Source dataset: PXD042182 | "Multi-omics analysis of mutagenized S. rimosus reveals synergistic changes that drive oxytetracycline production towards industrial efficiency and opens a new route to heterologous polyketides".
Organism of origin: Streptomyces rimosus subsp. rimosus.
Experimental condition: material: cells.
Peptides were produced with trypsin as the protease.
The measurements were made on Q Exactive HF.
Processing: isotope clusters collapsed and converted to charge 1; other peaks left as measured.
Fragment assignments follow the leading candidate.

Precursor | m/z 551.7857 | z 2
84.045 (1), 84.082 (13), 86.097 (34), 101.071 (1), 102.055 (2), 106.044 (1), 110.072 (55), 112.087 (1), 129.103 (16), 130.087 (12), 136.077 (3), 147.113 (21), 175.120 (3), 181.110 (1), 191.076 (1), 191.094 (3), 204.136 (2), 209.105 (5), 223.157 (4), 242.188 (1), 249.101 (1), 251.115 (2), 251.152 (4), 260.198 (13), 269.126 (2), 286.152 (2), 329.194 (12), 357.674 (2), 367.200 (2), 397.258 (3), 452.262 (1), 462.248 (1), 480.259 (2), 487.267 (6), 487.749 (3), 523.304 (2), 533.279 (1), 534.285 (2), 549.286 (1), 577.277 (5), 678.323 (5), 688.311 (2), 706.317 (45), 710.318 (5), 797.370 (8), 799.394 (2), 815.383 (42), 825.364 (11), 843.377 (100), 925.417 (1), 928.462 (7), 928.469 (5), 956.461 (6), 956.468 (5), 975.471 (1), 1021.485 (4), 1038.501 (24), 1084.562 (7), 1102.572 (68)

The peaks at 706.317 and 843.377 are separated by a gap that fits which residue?
Observed 137.060, residue mass 137.059, matched to histidine (H).

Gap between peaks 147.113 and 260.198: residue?
Gap of 113.085 observed, consistent with residue mass 113.084 for leucine or isoleucine (L/I).

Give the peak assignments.
147.113 y1, 260.198 y2, 397.258 y3, 487.267 y7(2+), 286.152 b2, 577.277 b4, 706.317 b5, 843.377 b6, 956.461 b7, 129.103 y1-H2O, 130.087 y1-NH3, 242.188 y2-H2O, 269.126 b2-NH3, 688.311 b5-H2O, 825.364 b6-H2O, 102.055 a1, 678.323 a5, 815.383 a6, 928.469 a7, 1102.572 parent, 223.157 internal HI-CO, 251.152 internal HI, 84.045 immonium E-H2O, 84.082 immonium K-NH3, 86.097 immonium L/I, 101.071 immonium Q, 110.072 immonium H, 112.087 immonium R-NH3, 136.077 immonium Y

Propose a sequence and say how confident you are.
ERQYEHIK, 99%

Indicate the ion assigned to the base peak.
The peak at m/z 843.377 is the ion b6, which here means the first 6 residues (ERQYEH), charge 1+.

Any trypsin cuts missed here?
Missed after R2; count 1.

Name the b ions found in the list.
b2, b4, b5, b6 and b7.